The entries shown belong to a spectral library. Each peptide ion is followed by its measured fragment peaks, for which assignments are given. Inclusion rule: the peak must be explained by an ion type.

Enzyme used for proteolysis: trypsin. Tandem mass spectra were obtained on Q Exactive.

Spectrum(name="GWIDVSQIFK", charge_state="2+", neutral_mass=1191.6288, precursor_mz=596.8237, MZ=[101.071,120.081,129.103,130.086,147.113,159.092,169.098,187.108,201.123,215.103,216.113,229.119,242.150,244.108,294.181,315.166,329.182,407.264,430.193,535.325,622.354,721.422,836.453,949.525], intensity=[9.27,18.42,18.38,7.78,16.76,15.65,1.93,17.32,2.65,20.48,67.33,8.81,3.03,100.00,23.19,2.92,11.05,12.59,13.61,3.07,13.31,16.19,39.77,15.52], annotation=["Imm-Q","Imm-F","y1-H2O","y1-NH3","y1","Imm-W","int(VS-H2O)","int(VS)","int(ID-CO)","int(DV)","a2","int(ID)","int(QI)","b2","y2","int(VSQ)","int(SQI)","y3","int(DVSQ)","y4","y5","y6","y7","y8"])
How sure: 0.98

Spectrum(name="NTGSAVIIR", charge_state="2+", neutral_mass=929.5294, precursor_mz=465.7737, MZ=[158.093,175.119,188.104,198.088,199.072,216.099,256.092,271.177,288.203,315.167,384.260,401.288,500.357,571.395,658.428,715.448], intensity=[7.35,48.39,31.25,15.77,9.87,24.22,4.93,15.04,15.39,11.98,6.92,31.10,32.74,21.62,31.91,100.00], annotation=["y1-NH3","y1","a2","b2-H2O","b2-NH3","b2","b3-NH3","y2-NH3","y2","int(GSAV)","y3-NH3","y3","y4","y5","y6","y7"])
How sure: 0.99

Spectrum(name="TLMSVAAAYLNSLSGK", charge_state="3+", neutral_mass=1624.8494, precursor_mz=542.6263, MZ=[104.053,129.103,130.087,136.076,143.083,147.114,187.107,187.144,202.084,204.135,215.140,228.136,291.168,297.158,315.168,404.248,491.284,588.308,605.326,718.407], intensity=[3.25,11.38,4.25,100.00,3.65,5.61,4.35,51.95,5.59,18.49,15.11,3.36,31.57,4.50,7.22,4.55,12.10,4.86,28.78,16.99], annotation=["Imm-M","y1-H2O","y1-NH3","Imm-Y","int(AA)","y1","y2-NH3","a2","int(NS)","y2","b2","int(LN)","y3","int(LNS-H2O)","int(LNS)","y4","y5","y6-NH3","y6","y7"])
How sure: 0.99